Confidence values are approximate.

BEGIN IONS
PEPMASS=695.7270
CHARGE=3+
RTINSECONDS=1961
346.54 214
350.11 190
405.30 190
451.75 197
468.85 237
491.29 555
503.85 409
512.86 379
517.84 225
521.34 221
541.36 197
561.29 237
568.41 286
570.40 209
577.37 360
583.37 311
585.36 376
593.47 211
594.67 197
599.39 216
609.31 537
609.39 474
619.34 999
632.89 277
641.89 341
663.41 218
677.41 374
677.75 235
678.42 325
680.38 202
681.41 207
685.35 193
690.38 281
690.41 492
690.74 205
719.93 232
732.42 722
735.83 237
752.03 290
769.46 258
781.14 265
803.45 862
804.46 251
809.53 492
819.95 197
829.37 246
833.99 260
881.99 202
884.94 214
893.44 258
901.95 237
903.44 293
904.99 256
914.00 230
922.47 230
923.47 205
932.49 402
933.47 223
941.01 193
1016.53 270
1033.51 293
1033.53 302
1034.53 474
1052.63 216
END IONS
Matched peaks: y4 at 491.29 | y5 +Q at 619.34 | y6 +I at 732.42 | y7 +A at 803.45 | y8 +E at 932.49 | y9 +T at 1033.53 | b5 at 568.41 | b7 +QI at 809.53 | b7^2+ at 405.30 | b10 +GSV at 1052.63 | b11^2+ +T at 577.37 | b12^2+ +E at 641.89 | b13^2+ +A at 677.41 | y9-NH3 at 1016.53 | b12-H2O^2+ at 632.89 | y7 isotope at 804.46 | y8 isotope at 933.47
Proposed sequence: LLKVNQIGSVTEAIQAC[+57.0215]KL
Estimated probability: 90%
PTMs: carbamidomethylation on C17
Chemical formula: C91H161N25O28S
Error: -3.4 ppm
Share of listed intensity explained: 36%
Bond coverage: 8 of 18
Protein: Gamma-enolase (ENO2, P09104)
Protein's organism: Homo sapiens

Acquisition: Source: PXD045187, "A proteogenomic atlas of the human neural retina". The biological material was derived from Homo sapiens. Recorded for this sample: material: neural retina; clinical group: healthy (no visual impairment). The proteins had been digested by chymotrypsin. Analysis was carried out on timsTOF Pro 2. Fragments were measured at unit resolution, so match them within 0.5 m/z.